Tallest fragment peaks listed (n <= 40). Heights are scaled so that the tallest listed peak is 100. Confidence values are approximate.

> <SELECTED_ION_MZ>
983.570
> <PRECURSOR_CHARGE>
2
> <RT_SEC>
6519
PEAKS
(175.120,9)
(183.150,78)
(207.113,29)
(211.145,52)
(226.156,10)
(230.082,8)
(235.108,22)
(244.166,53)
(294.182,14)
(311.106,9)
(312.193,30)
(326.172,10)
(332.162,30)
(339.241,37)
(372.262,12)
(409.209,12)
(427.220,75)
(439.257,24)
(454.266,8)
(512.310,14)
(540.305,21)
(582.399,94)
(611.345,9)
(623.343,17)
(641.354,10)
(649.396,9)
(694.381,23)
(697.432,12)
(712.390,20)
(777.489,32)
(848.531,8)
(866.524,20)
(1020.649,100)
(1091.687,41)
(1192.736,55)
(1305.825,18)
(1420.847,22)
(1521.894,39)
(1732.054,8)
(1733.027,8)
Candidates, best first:
#1 AYPITDLTAPLIDPLKPK (0.99)
Modifications: none
Formula: C93H152N20O26
Calculated mass: 1965.1187 Da
Bonds covered: 12 of 17
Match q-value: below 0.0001
Protein: Myofilin variant B (778476, C3UZ73)
Position in protein: 156-173
Protein's organism: Bombyx mori
Observed mass: 1965.125 Da
Order taken from the database: A1-Y2, P10-I12, P14-L15, P17-K18
Identified fragments:
internal-PI-CO	183.150
a2	207.113
internal-PI	211.145
y2-H2O	226.156
b2	235.108
y2	244.166
internal-PIT-H2O	294.182
internal-PIT	312.193
internal-IDP	326.172
b3	332.162
internal-PLK	339.241
y3	372.262
internal-PITD	427.220
internal-PLID	439.257
internal-DPLK	454.266
internal-PITDL	540.305
y5	582.399
internal-PITDLT	641.354
internal-PLIDPL	649.396
y6	697.432
y16++	866.524
y9	1020.649
y10	1091.687
y11	1192.736
y12	1305.825
y13	1420.847
y14	1521.894

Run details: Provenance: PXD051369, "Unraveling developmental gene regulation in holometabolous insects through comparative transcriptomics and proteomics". The sample analysed here came from Bombyx mori. Sample details: material: whole animal; time: pupa, day 3 post-pupation; stage: pupa. For digestion, trypsin was used. Instrument: Orbitrap Exploris 480; fragmentation: HCD.